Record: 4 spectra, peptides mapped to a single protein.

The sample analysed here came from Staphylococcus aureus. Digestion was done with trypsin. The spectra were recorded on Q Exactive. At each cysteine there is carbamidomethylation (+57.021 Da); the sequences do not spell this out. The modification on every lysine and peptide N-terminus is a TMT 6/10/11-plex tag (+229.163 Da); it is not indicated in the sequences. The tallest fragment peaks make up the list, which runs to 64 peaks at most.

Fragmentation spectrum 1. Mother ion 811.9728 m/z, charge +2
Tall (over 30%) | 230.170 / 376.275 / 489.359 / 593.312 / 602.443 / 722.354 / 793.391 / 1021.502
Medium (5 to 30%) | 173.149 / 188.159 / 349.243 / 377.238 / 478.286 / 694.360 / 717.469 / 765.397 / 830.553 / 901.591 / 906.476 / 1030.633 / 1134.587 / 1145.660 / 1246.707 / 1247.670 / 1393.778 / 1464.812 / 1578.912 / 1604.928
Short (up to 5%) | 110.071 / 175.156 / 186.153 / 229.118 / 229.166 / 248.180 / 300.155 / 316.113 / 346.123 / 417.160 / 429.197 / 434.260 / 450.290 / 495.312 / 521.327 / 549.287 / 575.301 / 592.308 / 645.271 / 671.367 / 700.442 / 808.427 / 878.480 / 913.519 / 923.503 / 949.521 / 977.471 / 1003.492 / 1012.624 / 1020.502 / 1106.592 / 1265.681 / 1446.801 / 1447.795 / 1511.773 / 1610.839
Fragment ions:
376.275: y1+ +K
489.359: y2+ +L
602.443: y3+ +I
717.469: y4+ +D
830.553: y5+ +L
901.591: y6+ +A
1030.633: y7+ +E
1145.660: y8+ +D
1246.707: y9+ +T
377.238: b1+ +F
478.286: b2+ +T
593.312: b3+ +D
722.354: b4+ +E
793.391: b5+ +A
906.476: b6+ +L
1021.502: b7+ +D
1134.587: b8+ +I
1247.670: b9+ +L
700.442: y4-NH3+
1012.624: y7-H2O+
575.301: b3-H2O+
1003.492: b7-H2O+
349.243: a1+
450.290: a2+
694.360: a4+
765.397: a5+
878.480: a6+
1106.592: a8+
229.118: LD internal
300.155: ALD internal
316.113: DEA internal
346.123: TDE internal
417.160: TDEA internal
429.197: DEAL internal
230.170: intact tag
Matches:
1) FTDEALDILK [high]

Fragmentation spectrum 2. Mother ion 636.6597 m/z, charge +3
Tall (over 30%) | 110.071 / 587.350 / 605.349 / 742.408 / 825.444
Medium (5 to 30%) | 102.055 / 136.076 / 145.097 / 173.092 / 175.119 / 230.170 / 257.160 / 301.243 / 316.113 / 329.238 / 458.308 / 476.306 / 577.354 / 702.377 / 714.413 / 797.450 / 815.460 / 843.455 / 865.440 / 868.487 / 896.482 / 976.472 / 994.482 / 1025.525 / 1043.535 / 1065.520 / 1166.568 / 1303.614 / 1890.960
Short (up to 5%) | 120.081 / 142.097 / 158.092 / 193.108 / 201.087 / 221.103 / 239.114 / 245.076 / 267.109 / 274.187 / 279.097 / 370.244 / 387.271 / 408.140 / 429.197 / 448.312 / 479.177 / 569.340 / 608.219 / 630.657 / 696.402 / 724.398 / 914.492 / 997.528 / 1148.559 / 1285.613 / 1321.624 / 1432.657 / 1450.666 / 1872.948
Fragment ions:
175.119: y1+ +R
274.187: y2+ +V
387.271: y3+ +I
458.308: y4+ +A
587.350: y5+ +E
702.377: y6+ +D
865.440: y7+ +Y
994.482: y8+ +E
1065.520: y9+ +A
1166.568: y10+ +T
1303.614: y11+ +H
1432.657: y12+ +E
329.238: b1+ +V
476.306: b2+ +F
605.349: b3+ +E
742.408: b4+ +H
843.455: b5+ +T
914.492: b6+ +A
1043.535: b7+ +E
1321.624: b9+ +YD
1450.666: b10+ +E
158.092: y1-NH3+
257.160: y2-NH3+
370.244: y3-NH3+
569.340: y5-H2O+
976.472: y8-H2O+
1148.559: y10-H2O+
1285.613: y11-H2O+
724.398: b4-H2O+
825.444: b5-H2O+
896.482: b6-H2O+
1025.525: b7-H2O+
301.243: a1+
448.312: a2+
577.354: a3+
714.413: a4+
815.460: a5+
630.657: parent-H2O+++
145.097: TA-CO internal
173.092: TA internal
201.087: AE internal
221.103: HT-H2O internal
239.114: HT internal
245.076: DE internal
267.109: EH internal
279.097: YD internal
316.113: DEA internal
408.140: EYD internal
429.197: DEAI internal
479.177: AEYD internal
102.055: imm E
110.071: imm H
120.081: imm F
136.076: imm Y
230.170: intact tag
Matches:
1) VFEHTAEYDEAIVR [high]

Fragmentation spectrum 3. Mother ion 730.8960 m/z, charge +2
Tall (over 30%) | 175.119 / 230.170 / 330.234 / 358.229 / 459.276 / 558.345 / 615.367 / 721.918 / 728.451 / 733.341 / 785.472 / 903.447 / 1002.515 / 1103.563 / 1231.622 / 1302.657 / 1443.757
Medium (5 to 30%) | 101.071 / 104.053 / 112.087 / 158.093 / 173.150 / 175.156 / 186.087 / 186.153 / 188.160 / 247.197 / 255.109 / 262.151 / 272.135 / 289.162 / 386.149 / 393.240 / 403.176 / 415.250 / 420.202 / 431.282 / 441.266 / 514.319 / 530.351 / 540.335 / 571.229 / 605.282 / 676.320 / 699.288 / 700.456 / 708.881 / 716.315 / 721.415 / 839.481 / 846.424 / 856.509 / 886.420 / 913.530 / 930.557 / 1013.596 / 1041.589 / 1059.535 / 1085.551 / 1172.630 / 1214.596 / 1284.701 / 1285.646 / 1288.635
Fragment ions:
175.119: y1+ +R
289.162: y2+ +N
420.202: y3+ +M
605.282: y5+ +GQ
676.320: y6+ +A
733.341: y7+ +G
846.424: y8+ +I
903.447: y9+ +G
1002.515: y10+ +V
1103.563: y11+ +T
358.229: b1+ +Q
459.276: b2+ +T
558.345: b3+ +V
615.367: b4+ +G
728.451: b5+ +I
785.472: b6+ +G
856.509: b7+ +A
913.530: b8+ +G
1041.589: b9+ +Q
1172.630: b10+ +M
158.093: y1-NH3+
272.135: y2-NH3+
403.176: y3-NH3+
716.315: y7-NH3+
886.420: y9-NH3+
1085.551: y11-H2O+
441.266: b2-H2O+
540.335: b3-H2O+
839.481: b7-NH3+
330.234: a1+
431.282: a2+
530.351: a3+
700.456: a5+
1013.596: a9+
186.087: GQ internal
101.071: imm Q
104.053: imm M
112.087: imm R-NH3
230.170: intact tag
Matches:
1) QTVGIGAGQMNR [high]

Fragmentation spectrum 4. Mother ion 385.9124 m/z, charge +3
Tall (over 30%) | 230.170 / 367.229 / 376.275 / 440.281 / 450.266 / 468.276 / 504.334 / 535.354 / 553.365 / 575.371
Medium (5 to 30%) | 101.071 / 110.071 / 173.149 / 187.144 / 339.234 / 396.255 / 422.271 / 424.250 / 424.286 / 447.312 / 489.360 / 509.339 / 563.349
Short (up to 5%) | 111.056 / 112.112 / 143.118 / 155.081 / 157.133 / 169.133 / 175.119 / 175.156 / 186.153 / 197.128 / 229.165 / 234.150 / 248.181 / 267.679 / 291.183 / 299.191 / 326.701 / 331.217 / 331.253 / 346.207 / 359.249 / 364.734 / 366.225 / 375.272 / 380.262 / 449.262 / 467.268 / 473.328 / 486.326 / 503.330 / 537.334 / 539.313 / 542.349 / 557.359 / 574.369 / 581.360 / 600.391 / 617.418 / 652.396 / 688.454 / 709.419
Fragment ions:
376.275: y1+ +K
447.312: y2+ +A
504.334: y3+ +G
575.371: y4+ +A
688.454: y5+ +I
367.229: b1+ +H
468.276: b2+ +T
581.360: b3+ +I
291.183: b3++
652.396: b4+ +A
326.701: b4++
709.419: b5+ +G
359.249: y1-NH3+
486.326: y3-H2O+
557.359: y4-H2O+
450.266: b2-H2O+
563.349: b3-H2O+
346.207: b5-H2O++
339.234: a1+
440.281: a2+
553.365: a3+
110.071: imm H
230.170: intact tag
Matches:
1) HTIAGAK [high]

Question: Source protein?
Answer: Bifunctional purine biosynthesis protein PurH (purH, P67543).

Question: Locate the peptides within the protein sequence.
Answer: VFEHTAEYDEAIVR (173-186), HTIAGAK (215-221), FTDEALDILK (315-324), QTVGIGAGQMNR (405-416).

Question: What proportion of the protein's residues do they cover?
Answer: Residue count: 43 covered of 492 total (9%).